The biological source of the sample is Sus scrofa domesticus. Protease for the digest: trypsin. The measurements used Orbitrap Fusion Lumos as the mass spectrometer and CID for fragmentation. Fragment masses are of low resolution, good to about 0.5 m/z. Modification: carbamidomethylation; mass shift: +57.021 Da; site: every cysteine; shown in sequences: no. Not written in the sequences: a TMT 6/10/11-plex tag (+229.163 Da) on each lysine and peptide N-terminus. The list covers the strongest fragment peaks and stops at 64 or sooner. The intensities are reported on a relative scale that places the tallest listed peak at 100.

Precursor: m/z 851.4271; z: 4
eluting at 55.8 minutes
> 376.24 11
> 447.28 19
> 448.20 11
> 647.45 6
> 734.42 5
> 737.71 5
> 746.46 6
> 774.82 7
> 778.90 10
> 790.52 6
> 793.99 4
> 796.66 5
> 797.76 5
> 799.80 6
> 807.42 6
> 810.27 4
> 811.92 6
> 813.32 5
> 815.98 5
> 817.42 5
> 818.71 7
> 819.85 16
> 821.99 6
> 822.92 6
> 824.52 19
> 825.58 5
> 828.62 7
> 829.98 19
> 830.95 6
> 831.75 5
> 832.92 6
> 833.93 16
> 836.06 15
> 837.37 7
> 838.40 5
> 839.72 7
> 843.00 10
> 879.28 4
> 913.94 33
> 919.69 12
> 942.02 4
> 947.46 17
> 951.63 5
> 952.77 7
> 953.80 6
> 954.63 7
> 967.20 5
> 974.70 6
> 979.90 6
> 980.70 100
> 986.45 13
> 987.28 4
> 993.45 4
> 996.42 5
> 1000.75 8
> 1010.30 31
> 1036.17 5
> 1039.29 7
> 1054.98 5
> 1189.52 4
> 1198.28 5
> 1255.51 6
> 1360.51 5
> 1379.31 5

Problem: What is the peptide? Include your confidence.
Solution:
1. TWQDCDYKDPAQAATGECTVTVAK: 0.99

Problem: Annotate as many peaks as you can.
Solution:
y1: 376.24
y2: 447.28
y4: 647.45
y5: 746.46
y14(2+): 818.71
b9(2+): 836.06
b14(2+): 1054.98

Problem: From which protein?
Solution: Thiol proteinase inhibitor (KNG1, A0A8D1R1V5), residues 90 to 113; the same sequence is also encoded elsewhere (other genes: 2).

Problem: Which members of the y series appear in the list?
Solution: y1, y2, y4, y5 and y14.